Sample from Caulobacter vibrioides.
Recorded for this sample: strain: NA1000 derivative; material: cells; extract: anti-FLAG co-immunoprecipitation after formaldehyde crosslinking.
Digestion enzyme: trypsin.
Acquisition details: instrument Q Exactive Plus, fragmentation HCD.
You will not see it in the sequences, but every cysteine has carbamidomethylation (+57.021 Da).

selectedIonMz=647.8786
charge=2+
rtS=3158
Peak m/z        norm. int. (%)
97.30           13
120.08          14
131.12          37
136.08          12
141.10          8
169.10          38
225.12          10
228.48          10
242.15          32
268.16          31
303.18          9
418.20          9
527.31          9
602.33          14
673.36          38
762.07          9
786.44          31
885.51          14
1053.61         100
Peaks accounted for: 418.20 y4; 602.33 y6 +AL; 673.36 y7 +A; 786.44 y8 +L; 885.51 y9 +V; 1053.61 y11 +PA; 527.31 y11^2+; 242.15 b2 +LQ; 225.12 b2-NH3; 141.10 internal PA-CO; 169.10 internal PA; 268.16 internal PAV
Possible peptides: {"LQPAVLAALEGRG": 0.99}
PTMs: none | Precursor mass error: +1.7 ppm | Matched intensity: 76% | Bonds covered: 6 of 12 | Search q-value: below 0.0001 | Taxon: Caulobacter vibrioides | Order taken from the database: L1-Q2, P3-A4, A8-L9, E10-G13